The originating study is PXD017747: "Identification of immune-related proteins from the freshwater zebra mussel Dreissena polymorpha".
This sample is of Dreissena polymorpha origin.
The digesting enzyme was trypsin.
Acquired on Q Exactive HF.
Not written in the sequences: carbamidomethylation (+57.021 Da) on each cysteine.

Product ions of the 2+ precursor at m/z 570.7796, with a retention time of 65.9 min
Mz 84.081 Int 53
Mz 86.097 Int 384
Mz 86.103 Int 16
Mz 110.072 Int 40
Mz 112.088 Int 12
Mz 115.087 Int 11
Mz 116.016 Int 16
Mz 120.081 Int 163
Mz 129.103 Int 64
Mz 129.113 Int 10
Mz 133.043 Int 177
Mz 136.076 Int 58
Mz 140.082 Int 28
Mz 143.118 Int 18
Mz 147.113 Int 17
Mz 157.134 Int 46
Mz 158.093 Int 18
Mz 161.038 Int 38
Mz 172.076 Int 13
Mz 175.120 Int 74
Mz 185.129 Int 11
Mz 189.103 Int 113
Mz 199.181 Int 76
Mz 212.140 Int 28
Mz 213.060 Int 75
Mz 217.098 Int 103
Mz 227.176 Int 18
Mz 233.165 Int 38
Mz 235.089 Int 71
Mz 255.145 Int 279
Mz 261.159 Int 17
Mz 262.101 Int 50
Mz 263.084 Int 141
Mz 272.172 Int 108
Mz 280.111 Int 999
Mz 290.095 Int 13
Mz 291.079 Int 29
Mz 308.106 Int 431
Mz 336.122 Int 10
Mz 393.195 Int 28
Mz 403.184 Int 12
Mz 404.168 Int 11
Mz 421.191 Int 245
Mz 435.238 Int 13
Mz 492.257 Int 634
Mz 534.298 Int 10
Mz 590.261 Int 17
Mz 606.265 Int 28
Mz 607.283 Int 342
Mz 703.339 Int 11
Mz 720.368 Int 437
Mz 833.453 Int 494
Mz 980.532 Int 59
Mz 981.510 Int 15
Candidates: {"CFLIDGYPR": "secure, 99%"}
Molecular formula: C52H77N13O14S | Theoretical neutral mass: 1139.5434 Da | Error: +1.1 ppm | Intensity explained: 82% | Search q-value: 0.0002 | Protein: adenylate kinase (DPMN_152544, A0A9D4FHM8) | Residues: 300-308 | Protein's organism: Dreissena polymorpha | Neutral mass: 1139.545 Da | Order not fixed by the main ion series: C1-F2
Fragment assignments: a2 (280.111) | y4 (492.257) | y7 (833.453) | y6 (720.368) | b2 (308.106) | imm L/I (86.097) | y5 (607.283) | y2-NH3 (255.145) | b3 (421.191) | a1 (133.043) | imm F (120.081) | y2 (272.172) | int(LI-CO) (199.181) | y1 (175.120) | imm Y (136.076) | int(FL-CO) (233.165) | a3 (393.195) | int(LI) (227.176) | y1-NH3 (158.093) | y5-NH3 (590.261) | int(FL) (261.159) | y3 (435.238) | b2-H2O (290.095) | imm R-NH3 (112.088) | b3-H2O (403.184) | y6-NH3 (703.339) | imm R (129.113) | int(DGY) (336.122)